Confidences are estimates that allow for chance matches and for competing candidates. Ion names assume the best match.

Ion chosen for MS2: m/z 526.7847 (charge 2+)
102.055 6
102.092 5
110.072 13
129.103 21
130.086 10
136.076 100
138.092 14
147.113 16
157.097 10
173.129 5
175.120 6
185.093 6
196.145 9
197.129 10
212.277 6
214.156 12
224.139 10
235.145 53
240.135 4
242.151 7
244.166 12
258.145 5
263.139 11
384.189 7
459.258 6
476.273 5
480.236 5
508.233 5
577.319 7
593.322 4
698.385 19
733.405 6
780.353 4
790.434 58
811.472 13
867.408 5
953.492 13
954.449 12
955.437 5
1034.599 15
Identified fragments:
ion	m/z
y1+ +K	147.11
y4+ +SIE	476.27
y5+ +T	577.32
y7+ +GV	733.41
y8+ +G	790.43
y9+ +Y	953.49
b2+ +VY	263.14
y1-H2O+	129.10
y1-NH3+	130.09
y2-H2O+	258.15
a2+	235.15
internal-GV	157.10
imm. E	102.06
imm. Y	136.08
Best hit: VYGGVTSIEK
Confidence in the match: 99%
Molecular formula: C47H77N11O16; Calculated mass: 1051.5550 Da; Mass error: -0.1 ppm; Matched intensity: 60%; Protein: HTH-type transcriptional regulator IolR (iolR, P46337); Residues: 51-60; Protein's organism: Bacillus subtilis; Neutral mass: 1051.555 Da; Residues whose order the peaks leave open: G4-V5, S7-E9

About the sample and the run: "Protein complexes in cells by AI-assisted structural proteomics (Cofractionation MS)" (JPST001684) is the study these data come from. The material is from Bacillus subtilis subsp. subtilis str. 168. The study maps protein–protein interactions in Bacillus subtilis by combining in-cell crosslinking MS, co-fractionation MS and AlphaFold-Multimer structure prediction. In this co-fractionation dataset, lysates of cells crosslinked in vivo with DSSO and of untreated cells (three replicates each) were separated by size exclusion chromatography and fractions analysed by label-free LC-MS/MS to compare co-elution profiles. Sample details: strain: 168. The protease here was trypsin. For these measurements the instrument was Q Exactive.